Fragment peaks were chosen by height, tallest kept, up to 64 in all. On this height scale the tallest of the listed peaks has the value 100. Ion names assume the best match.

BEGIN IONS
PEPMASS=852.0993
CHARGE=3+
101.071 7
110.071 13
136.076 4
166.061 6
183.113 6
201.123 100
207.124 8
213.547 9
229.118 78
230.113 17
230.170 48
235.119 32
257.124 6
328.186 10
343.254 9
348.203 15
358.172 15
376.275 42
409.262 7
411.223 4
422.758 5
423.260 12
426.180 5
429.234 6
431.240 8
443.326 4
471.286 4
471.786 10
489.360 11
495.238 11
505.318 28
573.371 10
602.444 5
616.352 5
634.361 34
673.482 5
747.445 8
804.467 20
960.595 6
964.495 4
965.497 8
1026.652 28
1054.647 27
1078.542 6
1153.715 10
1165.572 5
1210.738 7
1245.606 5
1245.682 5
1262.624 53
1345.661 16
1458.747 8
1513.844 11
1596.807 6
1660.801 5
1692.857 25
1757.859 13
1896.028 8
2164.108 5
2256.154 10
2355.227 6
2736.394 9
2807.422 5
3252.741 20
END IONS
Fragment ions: 376.275 [y1]; 505.318 [y2]; 634.361 [y3]; 747.445 [y4]; 804.467 [y5]; 964.495 [y6]; 1078.542 [y7]; 1165.572 [y8]; 1262.624 [y9]; 229.118 [b2]; 328.186 [b3]; 429.234 [b4]; 616.352 [y3-H2O]; 1245.606 [y9-NH3]; 1345.661 [y10-CH4SO]; 1692.857 [y13-CH4SO]; 411.223 [b4-H2O]; 1458.747 [b13-H2O]; 201.123 [a2]; 207.124 [PH-CO internal]; 230.113 [TQ internal]; 235.119 [PH internal]; 257.124 [QQ internal]; 348.203 [LPH internal]; 358.172 [TQQ internal]; 495.238 [PHLM(+15.99) internal]; 101.071 [imm(Q)]; 110.071 [imm(H)]; 230.170 [tag ion]
Assignment: DLVTQQLPHLM(+15.99)PSNC(+57.02)GLEEK(+229.16) [50%]; else DLVTQQLP(+15.99)HLMPSNC(+57.02)GLEEK(+229.16) [45%]
Too few site-determining ions to place the modification firmly.
Source protein: Protein S100-A14 (S100A14, Q9HCY8)
Protein positions: 48-67

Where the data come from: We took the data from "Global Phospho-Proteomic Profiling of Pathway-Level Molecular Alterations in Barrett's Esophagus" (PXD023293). Sample source (organism): Homo sapiens. Sample conditions: material: esophageal biopsy; multiplexed: Barrett's esophagus, paired adjacent normal and non-Barrett's control biopsies. Digested with trypsin. Recorded on Q Exactive HF-X. Processing: isotope clusters collapsed and converted to charge 1; other peaks left as measured.